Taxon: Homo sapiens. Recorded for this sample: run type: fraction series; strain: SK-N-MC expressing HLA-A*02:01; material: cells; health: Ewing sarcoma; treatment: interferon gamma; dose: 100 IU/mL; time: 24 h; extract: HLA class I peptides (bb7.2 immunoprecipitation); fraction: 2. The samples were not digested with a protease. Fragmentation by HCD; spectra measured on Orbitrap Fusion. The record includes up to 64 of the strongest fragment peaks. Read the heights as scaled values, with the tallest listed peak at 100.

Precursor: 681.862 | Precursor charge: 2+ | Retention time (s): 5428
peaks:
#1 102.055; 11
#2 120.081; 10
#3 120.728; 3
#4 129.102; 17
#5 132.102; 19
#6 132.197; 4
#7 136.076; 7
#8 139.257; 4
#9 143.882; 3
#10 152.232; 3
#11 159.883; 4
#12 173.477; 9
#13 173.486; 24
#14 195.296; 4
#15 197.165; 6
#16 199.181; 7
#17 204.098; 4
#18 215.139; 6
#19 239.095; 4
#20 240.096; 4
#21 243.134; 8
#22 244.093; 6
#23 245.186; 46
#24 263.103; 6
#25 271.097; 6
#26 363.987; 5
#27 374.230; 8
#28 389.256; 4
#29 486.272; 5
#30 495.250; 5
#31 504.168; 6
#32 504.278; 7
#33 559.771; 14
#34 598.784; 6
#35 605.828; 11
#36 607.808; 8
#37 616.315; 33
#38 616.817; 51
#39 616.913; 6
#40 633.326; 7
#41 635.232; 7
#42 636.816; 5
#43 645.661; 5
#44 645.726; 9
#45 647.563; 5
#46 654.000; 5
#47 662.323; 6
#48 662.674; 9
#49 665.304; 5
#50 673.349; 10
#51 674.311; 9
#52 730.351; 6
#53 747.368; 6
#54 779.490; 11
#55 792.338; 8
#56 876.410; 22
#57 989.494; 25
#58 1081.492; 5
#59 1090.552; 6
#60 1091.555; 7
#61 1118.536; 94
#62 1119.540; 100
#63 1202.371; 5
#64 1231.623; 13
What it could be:
* KIFDENELELL (99%)
Monoisotopic mass: 1361.7078 Da
Bonds covered: 8 of 10
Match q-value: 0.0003
What each peak is:
102.055 → Imm-E
120.081 → Imm-F
132.102 → y1
215.139 → internal EL-CO
243.134 → internal EL
244.093 → internal EN
245.186 → y2
263.103 → internal FD
374.230 → y3
389.256 → b3
486.272 → b4-H2O
495.250 → b8++
504.278 → b4
559.771 → b9++
607.808 → b10-NH3++
616.315 → b10++
616.817 → b10++ iso1
633.326 → b5
673.349 → parent-NH3++
747.368 → b6
876.410 → b7
989.494 → b8
1118.536 → b9
1119.540 → b9 iso1
1231.623 → b10